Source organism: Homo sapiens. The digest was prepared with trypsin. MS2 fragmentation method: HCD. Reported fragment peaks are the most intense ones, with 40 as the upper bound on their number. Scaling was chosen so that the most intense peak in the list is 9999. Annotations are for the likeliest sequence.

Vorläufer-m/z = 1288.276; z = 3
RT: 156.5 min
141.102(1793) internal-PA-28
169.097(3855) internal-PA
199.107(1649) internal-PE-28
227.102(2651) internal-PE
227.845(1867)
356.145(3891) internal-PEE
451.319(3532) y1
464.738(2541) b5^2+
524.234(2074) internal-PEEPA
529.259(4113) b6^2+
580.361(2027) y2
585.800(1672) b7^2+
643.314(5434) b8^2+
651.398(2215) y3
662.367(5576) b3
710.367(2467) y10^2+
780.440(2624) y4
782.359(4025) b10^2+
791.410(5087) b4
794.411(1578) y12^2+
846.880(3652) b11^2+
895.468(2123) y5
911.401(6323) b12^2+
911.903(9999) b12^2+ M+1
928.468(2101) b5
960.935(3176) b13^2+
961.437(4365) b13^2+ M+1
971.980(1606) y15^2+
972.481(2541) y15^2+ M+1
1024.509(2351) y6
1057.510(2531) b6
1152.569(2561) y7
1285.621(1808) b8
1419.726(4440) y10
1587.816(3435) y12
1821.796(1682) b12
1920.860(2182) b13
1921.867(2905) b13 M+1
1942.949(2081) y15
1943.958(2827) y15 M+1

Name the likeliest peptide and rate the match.
(tmtpro)-ELDEHELDYDEEVPEEPAPAVQEDEAEK(tmtpro), 99%